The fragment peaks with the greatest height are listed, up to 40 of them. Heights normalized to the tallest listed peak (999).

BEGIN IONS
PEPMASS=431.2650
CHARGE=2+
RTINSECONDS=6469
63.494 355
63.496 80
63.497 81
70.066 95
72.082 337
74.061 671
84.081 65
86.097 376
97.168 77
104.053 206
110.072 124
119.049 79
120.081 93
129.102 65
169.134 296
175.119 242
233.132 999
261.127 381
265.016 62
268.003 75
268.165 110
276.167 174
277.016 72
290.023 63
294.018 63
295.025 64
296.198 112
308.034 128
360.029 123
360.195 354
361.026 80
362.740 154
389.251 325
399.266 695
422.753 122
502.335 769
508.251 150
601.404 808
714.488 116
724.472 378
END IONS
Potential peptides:
1. M[Oxidation]LVLLTR (high, 99%)
Mods: oxidation on M1; Chemical formula: C38H72N10O10S; Calculated mass: 860.5154 Da; Explained intensity: 70%; Bonds covered: 6 of 6; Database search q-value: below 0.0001; Residues the ladder does not order: none
Peak assignments: 233.13 = a2 | 601.40 = y5 | 502.34 = y4 | 399.27 = prec-CH4SO++ | 74.06 = Imm-T | 261.13 = b2 | 86.10 = Imm-L/I | 360.20 = b3 | 72.08 = Imm-V | 389.25 = y3 | 175.12 = y1 | 104.05 = Imm-M | 276.17 = y2 | 422.75 = prec-NH3++ | 714.49 = y6 | 296.20 = b3-CH4SO

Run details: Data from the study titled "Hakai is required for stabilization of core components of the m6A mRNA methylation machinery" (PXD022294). The biological material was derived from Drosophila melanogaster. Conditions of this sample: strain: S2R+; material: cells; genotype: control knockdown (lacZ dsRNA). Digestion: trypsin. Instrument = Q Exactive Plus; fragmentation = HCD.